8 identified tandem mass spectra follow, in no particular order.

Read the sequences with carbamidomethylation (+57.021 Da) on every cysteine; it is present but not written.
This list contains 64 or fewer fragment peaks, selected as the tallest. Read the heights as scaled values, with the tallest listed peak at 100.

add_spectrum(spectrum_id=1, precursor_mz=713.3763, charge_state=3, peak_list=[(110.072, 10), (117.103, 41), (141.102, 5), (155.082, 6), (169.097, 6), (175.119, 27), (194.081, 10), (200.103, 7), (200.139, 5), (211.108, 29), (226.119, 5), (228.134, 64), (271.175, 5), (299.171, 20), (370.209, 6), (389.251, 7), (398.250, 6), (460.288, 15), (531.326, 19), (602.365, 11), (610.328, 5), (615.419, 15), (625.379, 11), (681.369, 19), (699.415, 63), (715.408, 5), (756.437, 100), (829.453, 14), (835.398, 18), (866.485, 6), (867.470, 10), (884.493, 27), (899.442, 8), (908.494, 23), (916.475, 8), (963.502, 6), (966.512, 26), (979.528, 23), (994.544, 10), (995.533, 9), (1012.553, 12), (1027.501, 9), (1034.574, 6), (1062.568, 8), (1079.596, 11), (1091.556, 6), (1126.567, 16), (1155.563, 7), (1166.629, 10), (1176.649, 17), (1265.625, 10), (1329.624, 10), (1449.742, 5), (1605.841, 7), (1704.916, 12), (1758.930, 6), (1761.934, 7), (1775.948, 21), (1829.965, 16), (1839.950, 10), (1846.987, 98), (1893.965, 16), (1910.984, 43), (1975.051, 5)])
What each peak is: y8 = 756.437, y19-CH4SO = 1846.987, b2 = 228.134, y7 = 699.415, y19 = 1910.984, b2-NH3 = 211.108, y1 = 175.119, y9 = 884.493, b9 = 908.494, b10 = 979.528, y18-CH4SO = 1775.948, b3 = 299.171, y5 = 531.326, b11 = 1126.567, y19-NH3 = 1893.965, y4 = 460.288, y10 = 1012.553, y17-CH4SO = 1704.916, y6 = 602.365, b6 = 625.379, y18 = 1839.950, y9-NH3 = 867.470, y12-CH4SO = 1166.629, y10-H2O = 994.544, y10-NH3 = 995.533, b11-CH4SO = 1062.568, y3 = 389.251, int(QA) = 200.103, y16-CH4SO = 1605.841, b4 = 370.209, int(AAVR) = 398.250, int(PA) = 169.097, y9-H2O = 866.485, int(GP) = 155.082, a3 = 271.175, y20-CH4SO = 1975.051, int(PA-CO) = 141.102, y15-CH4SO = 1449.742, a2 = 200.139, int(GPA) = 226.119
Assignment: VQAAVRPADAM[Oxidation]QQGPAAATLR
Reliability: firm
Calculated monoisotopic mass: 2137.1062 Da
Matched intensity: 73%
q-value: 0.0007
Measured neutral mass: 2137.107 Da

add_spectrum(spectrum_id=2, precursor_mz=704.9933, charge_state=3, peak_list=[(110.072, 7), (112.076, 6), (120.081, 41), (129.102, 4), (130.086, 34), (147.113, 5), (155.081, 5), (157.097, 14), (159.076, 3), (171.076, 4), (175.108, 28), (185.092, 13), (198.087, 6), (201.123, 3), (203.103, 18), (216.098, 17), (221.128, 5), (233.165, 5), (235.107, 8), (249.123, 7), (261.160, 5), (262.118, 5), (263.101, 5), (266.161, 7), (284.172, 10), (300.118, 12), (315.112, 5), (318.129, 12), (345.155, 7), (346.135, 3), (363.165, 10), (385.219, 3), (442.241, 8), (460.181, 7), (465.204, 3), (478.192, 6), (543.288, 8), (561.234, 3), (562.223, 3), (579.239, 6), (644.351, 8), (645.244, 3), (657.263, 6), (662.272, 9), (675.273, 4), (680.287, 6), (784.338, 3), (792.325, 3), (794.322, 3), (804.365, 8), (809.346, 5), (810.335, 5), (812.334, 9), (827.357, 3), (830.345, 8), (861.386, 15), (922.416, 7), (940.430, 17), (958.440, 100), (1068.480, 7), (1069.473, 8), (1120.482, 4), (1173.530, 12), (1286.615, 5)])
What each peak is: y9 = 958.440, imm(F) = 120.081, y1-NH3 = 130.086, a2 = 175.108, b2 = 203.103, int(NT) = 216.098, y8 = 861.386, b2-H2O = 185.092, y11 = 1173.530, b3-H2O = 300.118, b3 = 318.129, y2 = 284.172, int(FNT) = 363.165, b6-H2O = 662.272, y7 = 804.365, y4 = 442.241, y5 = 543.288, int(DF-CO) = 235.107, y10-NH3 = 1069.473, y10-H2O = 1068.480, int(TF) = 249.123, imm(H) = 110.072, y2-H2O = 266.161, int(FNT-H2O) = 345.155, b6 = 680.287, int(TDFN) = 478.192, int(NT-H2O) = 198.087, b5 = 579.239, y12 = 1286.615, int(FN) = 262.118, int(TF-CO) = 221.128, int(FL-CO) = 233.165, y1 = 147.113, int(DF) = 263.101, int(FL) = 261.160, b7-H2O = 809.346, int(PG) = 155.081, int(PGC) = 315.112, b7-NH3 = 810.335, y1-H2O = 129.102, y3 = 385.219, int(TG) = 159.076, int(LS) = 201.123, b7 = 827.357, b5-H2O = 561.234
Assignment: TTDFNTFLSQPGCTTGTHK
Reliability: firm
Calculated monoisotopic mass: 2111.9582 Da
Matched intensity: 81%
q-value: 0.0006
Measured neutral mass: 2111.958 Da

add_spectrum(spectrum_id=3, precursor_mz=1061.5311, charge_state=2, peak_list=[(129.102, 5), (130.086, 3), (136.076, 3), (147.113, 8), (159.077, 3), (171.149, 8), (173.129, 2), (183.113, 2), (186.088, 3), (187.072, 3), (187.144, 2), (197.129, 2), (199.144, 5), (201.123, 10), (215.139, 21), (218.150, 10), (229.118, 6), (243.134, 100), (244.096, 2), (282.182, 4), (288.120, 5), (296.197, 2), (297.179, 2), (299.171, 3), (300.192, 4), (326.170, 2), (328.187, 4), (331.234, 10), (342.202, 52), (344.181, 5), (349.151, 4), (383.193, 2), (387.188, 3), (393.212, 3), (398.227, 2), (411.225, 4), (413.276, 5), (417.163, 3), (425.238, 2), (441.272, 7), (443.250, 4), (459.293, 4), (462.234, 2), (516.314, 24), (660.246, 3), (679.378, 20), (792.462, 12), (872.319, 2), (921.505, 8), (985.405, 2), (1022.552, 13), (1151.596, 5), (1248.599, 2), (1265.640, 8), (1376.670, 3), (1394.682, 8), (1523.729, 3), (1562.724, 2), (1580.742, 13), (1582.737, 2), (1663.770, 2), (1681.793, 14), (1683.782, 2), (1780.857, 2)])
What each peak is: b2 = 243.134, b3 = 342.202, y5 = 516.314, a2 = 215.139, y6 = 679.378, y15 = 1681.793, y9 = 1022.552, y14 = 1580.742, y7 = 792.462, y3 = 331.234, y2 = 218.150, y2-NH3 = 201.123, y12 = 1394.682, int(VV-CO) = 171.149, y11 = 1265.640, y8 = 921.505, y1 = 147.113, b4 = 441.272, int(EV) = 229.118, int(VV) = 199.144, y10 = 1151.596, int(TGE) = 288.120, y1-H2O = 129.102, int(TEL) = 344.181, a4 = 413.276, int(YGQ) = 349.151, int(VVT) = 300.192, int(EVV) = 328.187, int(VVT-H2O) = 282.182, y4 = 459.293, y12-H2O = 1376.670, y1-NH3 = 130.086, int(TGEE) = 417.163, int(TG) = 159.077, int(GQ) = 186.088, y13 = 1523.729, imm(Y) = 136.076, int(GE) = 187.072, int(GQL) = 299.171, int(VTGE) = 387.188, y14-H2O = 1562.724, int(LYGQ) = 462.234, int(EN) = 244.096, int(TEL-H2O) = 326.170, b15 = 1663.770, y16 = 1780.857
Assignment: IEVVTGEENETELYGQLAK
Reliability: firm
Calculated monoisotopic mass: 2121.0477 Da
Matched intensity: 91%
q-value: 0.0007
Measured neutral mass: 2121.048 Da

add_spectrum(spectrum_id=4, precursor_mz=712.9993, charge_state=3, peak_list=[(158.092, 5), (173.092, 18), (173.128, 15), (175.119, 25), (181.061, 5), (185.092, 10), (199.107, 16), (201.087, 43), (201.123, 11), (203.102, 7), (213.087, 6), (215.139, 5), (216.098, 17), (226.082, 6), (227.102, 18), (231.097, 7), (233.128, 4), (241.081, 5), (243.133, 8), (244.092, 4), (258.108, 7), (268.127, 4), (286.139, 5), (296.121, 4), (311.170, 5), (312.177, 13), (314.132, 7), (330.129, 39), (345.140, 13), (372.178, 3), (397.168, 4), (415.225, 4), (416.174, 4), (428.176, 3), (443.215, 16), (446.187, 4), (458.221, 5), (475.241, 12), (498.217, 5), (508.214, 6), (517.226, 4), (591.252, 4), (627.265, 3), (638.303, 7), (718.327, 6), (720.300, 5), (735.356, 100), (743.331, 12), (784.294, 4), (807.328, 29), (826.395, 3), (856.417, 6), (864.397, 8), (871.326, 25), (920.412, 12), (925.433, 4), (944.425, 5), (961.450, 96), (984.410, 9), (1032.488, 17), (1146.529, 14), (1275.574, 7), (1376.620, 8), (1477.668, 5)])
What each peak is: y5 = 735.356, y7 = 961.450, y1 = 175.119, int(PE) = 227.102, int(SQ) = 216.098, y8 = 1032.488, int(PE-CO) = 199.107, a2 = 173.128, y9 = 1146.529, y2 = 312.177, int(SQE) = 345.140, y3 = 475.241, b2 = 201.123, int(TT-H2O) = 185.092, y11 = 1376.620, y6 = 864.397, int(QE) = 258.108, int(TT) = 203.102, int(ET) = 231.097, y10 = 1275.574, y4 = 638.303, y5-NH3 = 718.327, int(EN-H2O) = 226.082, int(ET-H2O) = 213.087, y12 = 1477.668, b3-H2O = 311.170, y1-NH3 = 158.092, b4 = 458.221, y7-NH3 = 944.425, int(EN) = 244.092, int(SQET) = 446.187, int(TENA) = 416.174
Assignment: ISQETTTTENAPEPYYHR
Reliability: firm
Calculated monoisotopic mass: 2135.9760 Da
Matched intensity: 61%
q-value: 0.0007
Measured neutral mass: 2135.976 Da

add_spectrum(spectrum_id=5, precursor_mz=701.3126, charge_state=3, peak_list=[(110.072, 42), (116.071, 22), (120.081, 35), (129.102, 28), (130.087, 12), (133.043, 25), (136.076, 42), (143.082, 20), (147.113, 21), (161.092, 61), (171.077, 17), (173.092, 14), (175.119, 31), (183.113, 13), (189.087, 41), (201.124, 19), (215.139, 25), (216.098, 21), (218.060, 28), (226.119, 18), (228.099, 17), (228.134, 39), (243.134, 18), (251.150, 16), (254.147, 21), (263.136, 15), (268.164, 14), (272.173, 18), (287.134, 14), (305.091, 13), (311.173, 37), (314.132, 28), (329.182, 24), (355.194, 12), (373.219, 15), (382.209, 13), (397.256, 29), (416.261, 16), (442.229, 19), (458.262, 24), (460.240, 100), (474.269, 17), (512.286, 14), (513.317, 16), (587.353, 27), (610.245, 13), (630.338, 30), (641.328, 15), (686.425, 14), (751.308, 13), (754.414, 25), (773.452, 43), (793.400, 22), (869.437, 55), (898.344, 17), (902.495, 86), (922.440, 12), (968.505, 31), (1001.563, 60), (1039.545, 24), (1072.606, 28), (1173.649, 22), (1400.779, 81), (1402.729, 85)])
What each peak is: a2 = 161.092, y7 = 869.437, imm(Y) = 136.076, imm(H) = 110.072, b2 = 189.087, y8 = 968.505, y3 = 397.256, y1-H2O = 129.102, imm(C(cam)) = 133.043, y6 = 754.414, y9 = 1039.545, y1 = 147.113, b8-H2O = 898.344, b3-H2O = 228.099, b2-H2O = 171.077, y5 = 641.328, y4 = 512.286, b7-H2O = 751.308, int(SGC) = 305.091, y1-NH3 = 130.087
Assignment: TSGCVYTM[Oxidation]M[Oxidation]AVDLEDHLK
Reliability: firm
Calculated monoisotopic mass: 2100.9166 Da
Matched intensity: 30%
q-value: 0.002
Measured neutral mass: 2100.916 Da

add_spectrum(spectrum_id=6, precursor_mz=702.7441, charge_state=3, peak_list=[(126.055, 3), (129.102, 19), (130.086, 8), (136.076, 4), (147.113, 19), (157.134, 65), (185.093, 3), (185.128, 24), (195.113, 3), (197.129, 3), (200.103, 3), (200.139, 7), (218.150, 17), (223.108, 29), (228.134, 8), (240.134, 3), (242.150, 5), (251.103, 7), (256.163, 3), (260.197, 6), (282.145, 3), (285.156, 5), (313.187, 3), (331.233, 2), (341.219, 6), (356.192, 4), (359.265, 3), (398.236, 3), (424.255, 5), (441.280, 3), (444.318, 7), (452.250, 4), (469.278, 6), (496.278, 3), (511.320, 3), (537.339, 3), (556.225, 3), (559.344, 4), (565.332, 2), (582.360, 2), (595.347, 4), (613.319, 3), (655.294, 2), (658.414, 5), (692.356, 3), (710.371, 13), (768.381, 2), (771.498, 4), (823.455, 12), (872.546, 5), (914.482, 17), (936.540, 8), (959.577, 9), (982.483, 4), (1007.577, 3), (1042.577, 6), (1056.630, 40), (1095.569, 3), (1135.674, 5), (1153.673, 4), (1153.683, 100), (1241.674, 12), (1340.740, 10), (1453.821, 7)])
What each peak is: a2 = 157.134, b2 = 185.128, y1 = 147.113, y1-H2O = 129.102, y8 = 914.482, y11 = 1241.674, y12 = 1340.740, y1-NH3 = 130.086, y13 = 1453.821, y9 = 1042.577, int(LNL) = 341.219, y2 = 260.197, int(IAG) = 242.150, int(GLN) = 285.156, int(AGLN) = 356.192, b3 = 256.163, int(PDEVD) = 556.225, b4 = 313.187, y3 = 359.265, int(GLNL) = 398.236, int(PDEVDV) = 655.294
Assignment: AIAGLNLLVAQKPDEVDVLK
Reliability: firm
Calculated monoisotopic mass: 2105.2096 Da
Matched intensity: 39%
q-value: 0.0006
Measured neutral mass: 2105.210 Da

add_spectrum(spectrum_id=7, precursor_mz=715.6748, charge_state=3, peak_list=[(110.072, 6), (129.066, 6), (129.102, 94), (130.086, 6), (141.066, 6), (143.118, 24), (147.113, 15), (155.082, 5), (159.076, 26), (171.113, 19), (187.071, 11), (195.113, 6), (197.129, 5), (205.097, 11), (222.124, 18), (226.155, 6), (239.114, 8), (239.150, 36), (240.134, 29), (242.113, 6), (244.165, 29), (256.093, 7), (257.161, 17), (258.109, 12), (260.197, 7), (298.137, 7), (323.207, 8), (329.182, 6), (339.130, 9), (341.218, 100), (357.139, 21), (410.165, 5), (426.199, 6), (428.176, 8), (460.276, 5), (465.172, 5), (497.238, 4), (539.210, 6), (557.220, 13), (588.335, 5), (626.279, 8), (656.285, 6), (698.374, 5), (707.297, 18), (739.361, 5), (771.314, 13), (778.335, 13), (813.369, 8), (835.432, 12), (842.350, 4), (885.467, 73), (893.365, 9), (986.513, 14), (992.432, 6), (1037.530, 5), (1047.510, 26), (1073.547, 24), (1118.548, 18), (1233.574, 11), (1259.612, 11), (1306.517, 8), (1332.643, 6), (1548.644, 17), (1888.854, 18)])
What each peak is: y3 = 341.218, y1-H2O = 129.102, b2-H2O = 239.150, b2-NH3 = 240.134, y2 = 244.165, y9 = 1047.510, int(PGSD) = 357.139, y3²⁺ = 171.113, y10 = 1118.548, int(PDHDLE) = 707.297, y18 = 1888.854, b2 = 257.161, y1 = 147.113, int(PGSDAE) = 557.220, y7 = 835.432, y11 = 1233.574, b8 = 813.369, int(PGSDA) = 428.176, y3-H2O = 323.207, y12 = 1332.643, y2-H2O = 226.155, imm(H) = 110.072, int(PGS) = 242.113, y1-NH3 = 130.086, int(PDHD) = 465.172, y6 = 698.374
Assignment: KQPGSDAEVDAPDHDLEPPK
Reliability: firm
Calculated monoisotopic mass: 2144.0022 Da
Matched intensity: 56%
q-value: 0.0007
Measured neutral mass: 2144.003 Da

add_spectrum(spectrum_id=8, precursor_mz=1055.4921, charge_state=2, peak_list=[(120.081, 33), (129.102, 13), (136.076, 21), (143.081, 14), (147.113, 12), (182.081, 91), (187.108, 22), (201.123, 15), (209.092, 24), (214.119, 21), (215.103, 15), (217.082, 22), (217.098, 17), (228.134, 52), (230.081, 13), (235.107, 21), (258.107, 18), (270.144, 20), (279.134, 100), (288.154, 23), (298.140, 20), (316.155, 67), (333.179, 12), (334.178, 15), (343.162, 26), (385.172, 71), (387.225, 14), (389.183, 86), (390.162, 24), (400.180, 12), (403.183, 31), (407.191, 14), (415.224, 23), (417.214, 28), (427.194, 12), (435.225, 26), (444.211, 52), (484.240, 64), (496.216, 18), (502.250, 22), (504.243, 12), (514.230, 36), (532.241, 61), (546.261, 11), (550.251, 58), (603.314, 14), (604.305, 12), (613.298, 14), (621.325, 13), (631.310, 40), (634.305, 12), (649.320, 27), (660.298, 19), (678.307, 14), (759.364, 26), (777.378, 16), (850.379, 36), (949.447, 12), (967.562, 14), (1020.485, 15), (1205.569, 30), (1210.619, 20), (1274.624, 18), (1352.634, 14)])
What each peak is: y7 = 850.379, imm(F) = 120.081, y11 = 1205.569, b3 = 214.119, y9 = 1020.485, y12 = 1352.634, b2 = 143.081, y1-H2O = 129.102, y8 = 949.447, y1 = 147.113, y5 = 634.305, b5 = 400.180
Assignment: AAAADMLNFGQAVSEEQETK
Reliability: good
Calculated monoisotopic mass: 2108.9684 Da
Matched intensity: 13%
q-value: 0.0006
Measured neutral mass: 2108.970 Da

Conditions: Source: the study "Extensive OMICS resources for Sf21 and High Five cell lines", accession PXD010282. Species in the dataset: Spodoptera frugiperda and Trichoplusia ni. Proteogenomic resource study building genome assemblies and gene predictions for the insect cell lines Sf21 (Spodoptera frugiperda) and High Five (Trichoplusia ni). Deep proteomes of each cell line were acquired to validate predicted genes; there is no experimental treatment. Proteins were subjected to digestion with trypsin. Note that fragments of known charge are reported as if singly charged.